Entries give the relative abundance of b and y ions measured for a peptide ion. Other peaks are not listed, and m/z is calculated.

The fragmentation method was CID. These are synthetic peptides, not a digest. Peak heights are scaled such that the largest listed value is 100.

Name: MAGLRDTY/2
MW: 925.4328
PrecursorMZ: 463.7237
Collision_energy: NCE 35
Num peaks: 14
182.081 19 y1
203.085 29 b2
260.106 6 b3
283.129 4 y2
362.685 4 y6^2
373.190 12 b4
398.156 9 y3
529.292 7 b5
554.257 17 y4
644.318 5 b6
667.341 5 y5
724.362 100 y6
745.366 32 b7
795.400 33 y7

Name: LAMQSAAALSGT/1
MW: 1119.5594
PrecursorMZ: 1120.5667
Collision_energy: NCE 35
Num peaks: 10
444.228 2 b4
602.297 4 b6
673.334 12 b7
677.346 3 y8
744.371 48 b8
805.405 3 y9
857.455 100 b9
936.445 6 y10
944.487 53 b10
1001.508 35 b11

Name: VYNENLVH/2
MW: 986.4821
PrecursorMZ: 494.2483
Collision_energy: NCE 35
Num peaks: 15
156.077 7 y1
255.145 5 y2
263.139 28 b2
363.182 4 y6^2
368.229 4 y3
377.182 6 b3
444.714 13 y7^2
482.272 17 y4
506.225 3 b4
611.315 13 y5
620.267 2 b5
725.358 100 y6
733.352 2 b6
832.420 4 b7
888.421 7 y7

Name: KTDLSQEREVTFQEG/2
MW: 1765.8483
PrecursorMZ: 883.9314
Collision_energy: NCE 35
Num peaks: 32
333.140 6 y3
345.177 7 b3
458.261 4 b4
480.209 5 y4
544.273 2 b9^2
545.293 2 b5
547.759 2 y9^2
581.257 8 y5
593.807 3 b10^2
644.331 6 b11^2
655.305 2 y11^2
673.352 4 b6
680.325 5 y6
717.865 12 b12^2
781.894 78 b13^2
802.394 9 b7
809.368 22 y7
819.884 11 y14^2
846.415 100 b14^2
958.495 5 b8
965.469 15 y8
1087.538 10 b9
1094.511 6 y9
1186.606 47 b10
1222.570 8 y10
1287.654 13 b11
1309.602 16 y11
1422.686 22 y12
1434.722 25 b12
1537.713 9 y13
1562.781 1 b13
1638.761 9 y14

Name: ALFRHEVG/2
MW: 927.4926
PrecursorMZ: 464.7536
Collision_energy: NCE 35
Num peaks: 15
175.108 4 y2
185.128 3 b2
299.159 2 y5^2
304.150 1 y3
313.182 5 b5^2
372.693 16 y6^2
377.703 74 b6^2
427.238 100 b7^2
429.235 7 y7^2
441.209 4 y4
488.298 4 b4
597.310 5 y5
625.357 14 b5
744.379 18 y6
754.399 16 b6

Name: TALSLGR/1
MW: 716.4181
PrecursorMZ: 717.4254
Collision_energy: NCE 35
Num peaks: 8
286.176 30 b3
345.224 40 y3
373.208 60 b4
432.257 57 y4
486.292 45 b5
543.314 35 b6
545.341 100 y5
616.378 67 y6